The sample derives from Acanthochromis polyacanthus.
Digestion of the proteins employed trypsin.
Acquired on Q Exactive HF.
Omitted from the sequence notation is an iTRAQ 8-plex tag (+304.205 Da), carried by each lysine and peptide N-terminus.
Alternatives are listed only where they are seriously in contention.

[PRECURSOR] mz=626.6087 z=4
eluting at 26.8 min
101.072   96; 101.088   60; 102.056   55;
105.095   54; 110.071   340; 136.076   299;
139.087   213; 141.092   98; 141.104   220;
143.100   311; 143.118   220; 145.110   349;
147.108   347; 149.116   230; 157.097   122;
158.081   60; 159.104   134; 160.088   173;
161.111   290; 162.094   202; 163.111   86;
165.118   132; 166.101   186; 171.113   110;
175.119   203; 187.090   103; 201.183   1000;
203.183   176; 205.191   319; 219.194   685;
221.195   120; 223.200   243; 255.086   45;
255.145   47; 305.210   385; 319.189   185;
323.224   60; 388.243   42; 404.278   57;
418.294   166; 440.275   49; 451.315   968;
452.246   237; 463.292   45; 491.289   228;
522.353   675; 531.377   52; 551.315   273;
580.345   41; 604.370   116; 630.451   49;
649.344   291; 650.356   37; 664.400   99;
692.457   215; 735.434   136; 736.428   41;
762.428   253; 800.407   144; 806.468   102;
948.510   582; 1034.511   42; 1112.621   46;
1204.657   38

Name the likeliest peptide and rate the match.
M(ox)VLAAAGGVNHEELVGLAK
ID confidence: very high, 99%

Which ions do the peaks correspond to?
102.06 imm E, 110.07 imm H, 305.21 intact tag, 451.32 y1, 452.25 b1, 522.35 y2, 551.32 b2, 664.40 b3, 692.46 y4, 735.43 b4, 800.41 b13++, 806.47 b5, 1204.66 b10